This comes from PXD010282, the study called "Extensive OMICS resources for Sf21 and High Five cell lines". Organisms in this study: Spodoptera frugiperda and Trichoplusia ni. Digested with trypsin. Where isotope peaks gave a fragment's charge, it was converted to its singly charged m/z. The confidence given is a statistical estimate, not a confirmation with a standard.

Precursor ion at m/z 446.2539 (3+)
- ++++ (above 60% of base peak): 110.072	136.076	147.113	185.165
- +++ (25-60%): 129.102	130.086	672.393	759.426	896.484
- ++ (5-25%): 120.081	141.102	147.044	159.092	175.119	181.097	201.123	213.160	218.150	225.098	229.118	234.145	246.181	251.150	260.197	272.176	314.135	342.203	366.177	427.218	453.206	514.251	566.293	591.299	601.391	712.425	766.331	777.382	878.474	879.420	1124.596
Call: VIDLHSPSEIVK
How sure: 0.99
Competing matches: none
PTMs: none; Precursor error: +0.0 ppm; Explained intensity: 63%; Backbone bonds with an ion: 6 of 11
Interpreted peaks: Imm-H at 110.072, y1-H2O at 129.102, y1-NH3 at 130.086, y1 at 147.113, a2 at 185.165, ID-CO internal at 201.123, b2 at 213.160, HS internal at 225.098, ID internal at 229.118, y2 at 246.181, LH internal at 251.150, PSE internal at 314.135, IDL internal at 342.203, DLH internal at 366.177, PSEI internal at 427.218, DLHS internal at 453.206, y6 at 672.393, y7 at 759.426, y8-H2O at 878.474, y8 at 896.484, y10 at 1124.596